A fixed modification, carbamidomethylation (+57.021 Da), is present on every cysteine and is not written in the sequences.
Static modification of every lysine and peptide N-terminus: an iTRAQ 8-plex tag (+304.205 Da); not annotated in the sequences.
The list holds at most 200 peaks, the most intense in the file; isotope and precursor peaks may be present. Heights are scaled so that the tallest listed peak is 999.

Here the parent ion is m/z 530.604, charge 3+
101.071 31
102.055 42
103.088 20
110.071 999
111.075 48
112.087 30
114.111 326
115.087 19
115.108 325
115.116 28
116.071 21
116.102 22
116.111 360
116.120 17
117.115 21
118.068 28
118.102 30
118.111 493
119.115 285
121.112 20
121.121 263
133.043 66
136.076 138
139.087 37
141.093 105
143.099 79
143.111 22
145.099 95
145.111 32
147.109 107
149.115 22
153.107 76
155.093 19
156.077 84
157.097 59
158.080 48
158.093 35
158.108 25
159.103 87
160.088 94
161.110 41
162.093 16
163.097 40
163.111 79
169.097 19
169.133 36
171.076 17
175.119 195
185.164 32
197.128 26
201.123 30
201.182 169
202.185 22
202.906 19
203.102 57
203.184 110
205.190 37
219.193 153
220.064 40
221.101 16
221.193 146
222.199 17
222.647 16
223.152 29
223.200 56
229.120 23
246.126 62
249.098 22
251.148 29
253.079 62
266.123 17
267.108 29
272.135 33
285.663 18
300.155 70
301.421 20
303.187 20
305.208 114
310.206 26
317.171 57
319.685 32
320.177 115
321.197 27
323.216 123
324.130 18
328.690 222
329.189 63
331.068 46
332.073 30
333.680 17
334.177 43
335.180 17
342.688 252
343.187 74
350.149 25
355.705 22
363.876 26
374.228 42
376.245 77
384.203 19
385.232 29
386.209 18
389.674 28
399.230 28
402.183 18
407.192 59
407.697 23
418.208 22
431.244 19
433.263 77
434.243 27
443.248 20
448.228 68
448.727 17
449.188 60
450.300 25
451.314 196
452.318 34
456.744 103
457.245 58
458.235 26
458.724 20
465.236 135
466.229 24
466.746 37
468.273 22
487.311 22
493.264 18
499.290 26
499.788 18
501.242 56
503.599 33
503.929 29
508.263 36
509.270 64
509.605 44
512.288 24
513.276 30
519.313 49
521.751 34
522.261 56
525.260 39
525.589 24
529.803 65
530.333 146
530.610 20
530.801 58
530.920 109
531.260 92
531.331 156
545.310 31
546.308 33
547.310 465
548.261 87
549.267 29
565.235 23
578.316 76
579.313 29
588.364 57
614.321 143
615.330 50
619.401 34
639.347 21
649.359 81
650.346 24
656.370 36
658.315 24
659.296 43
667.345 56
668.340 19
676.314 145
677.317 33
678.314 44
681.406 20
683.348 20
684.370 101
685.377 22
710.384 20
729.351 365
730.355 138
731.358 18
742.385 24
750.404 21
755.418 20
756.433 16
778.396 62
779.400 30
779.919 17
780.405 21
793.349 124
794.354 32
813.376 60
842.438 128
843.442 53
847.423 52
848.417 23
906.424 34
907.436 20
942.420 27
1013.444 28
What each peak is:
y1 175.12
y3 418.21
y4 565.24
y5 678.31
y6 793.35
y7 906.42
b1 376.25
b2 433.26
b3 547.31
b4 684.37
b4++ 342.69
b5++ 399.23
b6++ 456.74
b7++ 513.28
y1-NH3 158.09
y4-CH4SO 501.24
y5-CH4SO 614.32
y6-CH4SO 729.35
y7-CH4SO 842.44
b4-NH3 667.35
b4-H2O++ 333.68
b4-NH3++ 334.18
b6-NH3++ 448.23
a3 519.31
a4 656.37
prec-CH4SO+++ 509.27
immonium E 102.06
immonium H 110.07
immonium R-NH3 112.09
tag ion 305.21
reporter 114.11
reporter 115.11
reporter 115.12
reporter 116.10
reporter 116.11
reporter 116.12
reporter 117.12
reporter 118.10
reporter 118.11
reporter 119.12
reporter 121.11
reporter 121.12
immonium H 13C 111.08
b4++ 13C 343.19
b6-NH3++ 13C 448.73
b6++ 13C 457.25
prec-CH4SO+++ 13C 509.61
y5-CH4SO 13C 615.33
b4 13C 685.38
y6-CH4SO 13C 730.36
y6-CH4SO 13C2 731.36
y6 13C 794.35
y7-CH4SO 13C 843.44
Top candidate: AGNHIDIM[Oxidation]NER (0.99)
PTMs: oxidation on M8
Monoisotopic mass: 1588.7934 Da
Explained intensity: 49%
Bonds covered: 9 of 10
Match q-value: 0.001

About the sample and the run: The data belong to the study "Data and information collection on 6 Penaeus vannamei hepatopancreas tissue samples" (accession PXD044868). Organism of origin: Penaeus vannamei. Recorded for this sample: material: hepatopancreas; treatment: white spot syndrome virus infection; time: 12 h post infection. The enzyme used for digestion was trypsin. Instrument | Q Exactive HF.